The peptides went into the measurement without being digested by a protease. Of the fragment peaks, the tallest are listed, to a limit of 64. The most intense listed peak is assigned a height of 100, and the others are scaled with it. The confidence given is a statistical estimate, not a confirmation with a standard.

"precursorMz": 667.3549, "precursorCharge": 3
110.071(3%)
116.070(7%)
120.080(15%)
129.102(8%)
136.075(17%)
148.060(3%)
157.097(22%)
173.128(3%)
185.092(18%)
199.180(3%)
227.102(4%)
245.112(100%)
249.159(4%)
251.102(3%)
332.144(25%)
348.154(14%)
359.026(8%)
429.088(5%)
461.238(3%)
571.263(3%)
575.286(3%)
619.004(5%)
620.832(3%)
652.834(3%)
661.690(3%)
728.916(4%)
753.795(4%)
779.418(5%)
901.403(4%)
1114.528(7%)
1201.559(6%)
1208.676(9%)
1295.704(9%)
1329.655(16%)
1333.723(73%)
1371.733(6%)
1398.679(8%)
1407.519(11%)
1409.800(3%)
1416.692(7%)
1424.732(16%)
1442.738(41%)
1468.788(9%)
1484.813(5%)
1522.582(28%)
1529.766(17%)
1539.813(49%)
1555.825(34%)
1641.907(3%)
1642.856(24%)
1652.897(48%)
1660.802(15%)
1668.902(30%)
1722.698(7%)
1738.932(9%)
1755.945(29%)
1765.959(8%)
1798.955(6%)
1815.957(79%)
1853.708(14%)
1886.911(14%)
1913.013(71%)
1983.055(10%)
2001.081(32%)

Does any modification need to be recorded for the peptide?
No modifications to list.

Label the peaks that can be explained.
148.060 y1, 245.112 y2, 332.144 y3, 1539.813 y13, 1652.897 y14, 1815.957 y15, 1913.013 y16, 185.092 b2, 348.154 b3, 461.238 b4, 575.286 b5, 1114.528 b9, 1201.559 b10, 1329.655 b11, 1442.738 b12, 1555.825 b13, 1668.902 b14, 1755.945 b15, 227.102 y2-H2O, 1424.732 b12-H2O, 157.097 a2, 251.102 int. YS, 136.075 immonium Y

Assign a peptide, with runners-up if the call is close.
SPYINGRYYSKIIISPE
Assignment confidence: confident, 99%

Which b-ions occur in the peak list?
b2, b3, b4, b5, b9, b10, b11, b12, b13, b14 and b15.

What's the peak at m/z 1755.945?
The ion at m/z 1755.945 is b15, corresponding to the first 15 residues (SPYINGRYYSKIIIS), charge 1+.

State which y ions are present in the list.
y1, y2, y3, y13, y14, y15 and y16.

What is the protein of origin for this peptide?
CD166 antigen (ALCAM, Q9BH13), residues 462 to 478.